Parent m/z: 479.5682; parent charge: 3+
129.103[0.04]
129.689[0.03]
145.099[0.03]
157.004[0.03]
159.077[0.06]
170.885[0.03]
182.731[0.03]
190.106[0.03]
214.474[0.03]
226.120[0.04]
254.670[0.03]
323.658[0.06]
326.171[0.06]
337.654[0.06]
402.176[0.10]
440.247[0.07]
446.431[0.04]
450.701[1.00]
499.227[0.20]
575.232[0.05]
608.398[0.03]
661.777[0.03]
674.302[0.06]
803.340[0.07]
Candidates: {"DAHHNVEPPPPQV": "probable"}
Monoisotopic mass: 1435.6844 Da; Error: -1.2 ppm; Matched intensity: 80%; Bond coverage: 5 of 12; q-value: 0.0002; Observed mass: 1435.683 Da; Order not shown by the fragments: D1-N5, P10-V13
Matched peaks: 159.077 (a2) | 226.120 (int(PQ)) | 326.171 (y3-NH3) | 337.654 (b6++) | 402.176 (b7++) | 440.247 (y4) | 450.701 (b8++) | 499.227 (b9++) | 575.232 (b5) | 674.302 (b6) | 803.340 (b7)

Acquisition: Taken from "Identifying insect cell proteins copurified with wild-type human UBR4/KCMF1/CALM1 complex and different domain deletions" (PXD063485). This one is from Trichoplusia ni. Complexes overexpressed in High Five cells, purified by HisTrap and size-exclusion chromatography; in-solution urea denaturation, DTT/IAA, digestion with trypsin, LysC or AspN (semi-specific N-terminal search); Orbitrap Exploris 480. Sample details: strain: High Five cells; material: purified recombinant human UBR4/KCMF1/CALM1 complex with copurified insect proteins; extract: HisTrap affinity and size-exclusion purification. Peptides were produced with Asp-N as the protease. Data were collected with HCD fragmentation on Orbitrap Exploris 480.